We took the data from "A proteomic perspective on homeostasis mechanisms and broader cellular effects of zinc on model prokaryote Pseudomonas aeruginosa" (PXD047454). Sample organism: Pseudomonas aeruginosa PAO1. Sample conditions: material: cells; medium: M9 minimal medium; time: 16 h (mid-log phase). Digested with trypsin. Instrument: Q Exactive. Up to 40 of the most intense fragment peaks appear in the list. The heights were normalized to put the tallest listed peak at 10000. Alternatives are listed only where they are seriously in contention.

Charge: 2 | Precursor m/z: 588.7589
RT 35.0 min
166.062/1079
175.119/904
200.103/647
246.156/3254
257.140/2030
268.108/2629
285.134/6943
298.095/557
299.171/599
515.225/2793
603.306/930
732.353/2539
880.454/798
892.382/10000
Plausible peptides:
1. FHC[Carbamidomethyl]EVEEAR, probability 99%
Elemental formula: C49H73N15O17S | Theoretical neutral mass: 1175.5030 Da | Precursor mass error: +0.2 ppm | Share of listed intensity explained: 84% | Bonds covered: 6 of 8 | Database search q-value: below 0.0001 | Source protein: Probable flavin-binding monooxygenase (PA2097, Q9I218) | Protein positions: 106-114 | Organism: Pseudomonas aeruginosa | Neutral mass: 1175.503 Da | Order not shown by the fragments: V5-E7
Assigned peaks:
y1	175.119
y2	246.156
a2	257.140
b2	285.134
HC[Carbamidomethyl] internal	298.095
y8++	515.225
y5	603.306
y6	732.353
y7	892.382